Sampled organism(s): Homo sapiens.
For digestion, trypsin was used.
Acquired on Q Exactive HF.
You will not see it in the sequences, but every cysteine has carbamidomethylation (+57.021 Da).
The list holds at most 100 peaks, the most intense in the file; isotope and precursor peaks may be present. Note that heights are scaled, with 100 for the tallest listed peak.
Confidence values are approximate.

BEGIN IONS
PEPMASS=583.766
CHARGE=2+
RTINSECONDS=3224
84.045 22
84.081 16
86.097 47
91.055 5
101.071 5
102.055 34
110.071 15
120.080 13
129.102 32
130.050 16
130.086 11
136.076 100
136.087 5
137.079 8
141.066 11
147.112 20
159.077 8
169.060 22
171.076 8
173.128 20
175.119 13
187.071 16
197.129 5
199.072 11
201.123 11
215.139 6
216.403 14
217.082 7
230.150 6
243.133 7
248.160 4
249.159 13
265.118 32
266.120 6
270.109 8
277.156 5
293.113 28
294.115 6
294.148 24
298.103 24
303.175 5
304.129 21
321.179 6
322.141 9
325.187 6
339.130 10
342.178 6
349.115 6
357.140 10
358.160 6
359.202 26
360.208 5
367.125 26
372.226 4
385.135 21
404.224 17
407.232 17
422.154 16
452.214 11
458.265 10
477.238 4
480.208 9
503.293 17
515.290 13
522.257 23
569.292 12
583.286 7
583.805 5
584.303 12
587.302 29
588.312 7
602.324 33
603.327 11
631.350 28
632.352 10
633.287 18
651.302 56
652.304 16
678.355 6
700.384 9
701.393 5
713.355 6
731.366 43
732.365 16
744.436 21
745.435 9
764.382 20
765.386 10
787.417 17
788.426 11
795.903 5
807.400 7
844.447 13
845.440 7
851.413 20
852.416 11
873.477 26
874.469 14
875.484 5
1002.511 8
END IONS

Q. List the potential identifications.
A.
1. EGESLEDLM[+15.9949]K (confident, 99%)

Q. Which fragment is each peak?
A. 651.302 y5; 86.097 imm L/I; 102.055 a1; 129.102 y1-H2O; 587.302 y5-CH4SO; 298.103 b3-H2O; 294.148 y2; 522.257 y4; 84.045 imm E-H2O; 169.060 b2-H2O; 385.135 b4-H2O; 764.382 y6; 851.413 y7; 147.112 y1; 633.287 y5-H2O; 407.232 y3; 787.417 y7-CH4SO; 84.081 imm K-NH3; 187.071 b2; 652.304 y5 isotope; 130.086 y1-NH3; 788.426 y7-CH4SO isotope; 852.416 y7 isotope; 765.386 y6 isotope; 700.384 y6-CH4SO; 159.077 a2; 358.160 LED internal; 230.150 y2-CH4SO; 701.393 y6-CH4SO isotope
Probably mixed in: YEELQVTAGR [z=2] - 175.119 y1; 293.113 b2; 303.175 y3; 404.224 y4; 422.154 b3; 503.293 y5; 631.350 y6; 744.436 y7; 873.477 y8